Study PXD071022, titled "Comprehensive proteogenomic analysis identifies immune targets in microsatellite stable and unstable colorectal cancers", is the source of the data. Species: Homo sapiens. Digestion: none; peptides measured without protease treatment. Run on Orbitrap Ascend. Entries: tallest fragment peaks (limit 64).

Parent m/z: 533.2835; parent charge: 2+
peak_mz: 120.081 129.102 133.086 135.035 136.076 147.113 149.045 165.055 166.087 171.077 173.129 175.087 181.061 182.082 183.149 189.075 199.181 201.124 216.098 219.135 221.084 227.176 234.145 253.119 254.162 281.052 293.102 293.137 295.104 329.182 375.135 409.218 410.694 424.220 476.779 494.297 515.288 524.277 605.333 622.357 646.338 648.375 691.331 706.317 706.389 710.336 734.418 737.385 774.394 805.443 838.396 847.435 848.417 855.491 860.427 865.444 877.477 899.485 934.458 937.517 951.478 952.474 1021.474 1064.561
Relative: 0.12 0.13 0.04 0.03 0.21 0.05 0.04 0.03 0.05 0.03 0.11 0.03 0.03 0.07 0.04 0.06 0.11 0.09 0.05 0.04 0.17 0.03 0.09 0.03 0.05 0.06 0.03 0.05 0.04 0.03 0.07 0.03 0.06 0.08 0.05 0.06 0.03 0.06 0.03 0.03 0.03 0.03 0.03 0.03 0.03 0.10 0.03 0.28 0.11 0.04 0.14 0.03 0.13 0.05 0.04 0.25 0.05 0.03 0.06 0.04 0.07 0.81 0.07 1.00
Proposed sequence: ISQDQFLSK
How sure: confident
Competing matches: none in contention
Molecular formula: C47H76N12O16; Monoisotopic mass: 1064.5502 Da; Explained intensity: 41%; Bond coverage: 7 of 8; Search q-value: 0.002; From protein: NF-kappa-B inhibitor zeta (NFKBIZ, Q9BYH8); Taxon: Homo sapiens; Order taken from the database: F6-L7
Annotated peaks: 952.474 is y8; 737.385 is y6; 865.444 is y7; 848.417 is y7-NH3; 129.102 is y1-H2O; 120.081 is F immonium; 173.129 is a2; 234.145 is y2; 201.124 is b2; 424.220 is y7-H2O 2+; 934.458 is y8-H2O; 494.297 is y4; 524.277 is p-H2O 2+; 147.113 is y1; 847.435 is y7-H2O; 622.357 is y5; 605.333 is y5-NH3; 329.182 is b3